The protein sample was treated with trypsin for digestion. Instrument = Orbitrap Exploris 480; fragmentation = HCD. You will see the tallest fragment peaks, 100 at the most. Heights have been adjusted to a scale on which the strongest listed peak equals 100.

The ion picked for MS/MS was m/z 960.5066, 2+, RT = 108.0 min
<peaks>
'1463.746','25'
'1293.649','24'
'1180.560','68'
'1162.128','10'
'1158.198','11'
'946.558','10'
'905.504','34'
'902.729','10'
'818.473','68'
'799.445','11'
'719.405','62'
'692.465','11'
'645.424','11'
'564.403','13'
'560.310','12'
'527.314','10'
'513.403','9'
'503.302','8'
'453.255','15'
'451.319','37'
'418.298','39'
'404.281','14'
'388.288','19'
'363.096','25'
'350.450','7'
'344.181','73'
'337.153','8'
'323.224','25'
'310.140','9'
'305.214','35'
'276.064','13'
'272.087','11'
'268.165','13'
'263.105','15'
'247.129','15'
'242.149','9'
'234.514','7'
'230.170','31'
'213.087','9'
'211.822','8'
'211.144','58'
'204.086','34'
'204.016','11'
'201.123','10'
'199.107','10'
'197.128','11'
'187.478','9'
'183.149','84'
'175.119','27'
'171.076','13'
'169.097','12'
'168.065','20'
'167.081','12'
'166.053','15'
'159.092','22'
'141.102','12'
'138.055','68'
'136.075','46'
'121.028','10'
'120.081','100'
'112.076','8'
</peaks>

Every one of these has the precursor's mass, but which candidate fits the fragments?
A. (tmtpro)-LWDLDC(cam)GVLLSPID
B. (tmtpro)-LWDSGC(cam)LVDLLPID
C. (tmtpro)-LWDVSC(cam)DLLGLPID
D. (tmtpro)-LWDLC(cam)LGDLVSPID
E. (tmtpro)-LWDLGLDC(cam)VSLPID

Result: C, (tmtpro)-LWDVSC(cam)DLLGLPID.

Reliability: 99%
Explained peaks: 247.13 [y2], 344.18 [y3], 418.30 [b1], 719.41 [b3], 818.47 [b4], 905.50 [b5], 1180.56 [b7], 1293.65 [b8], 1463.75 [b10], 268.17 [internal GLP], 363.10 [internal SC(cam)D], 159.09 [imm W], 305.21 [cleaved tag]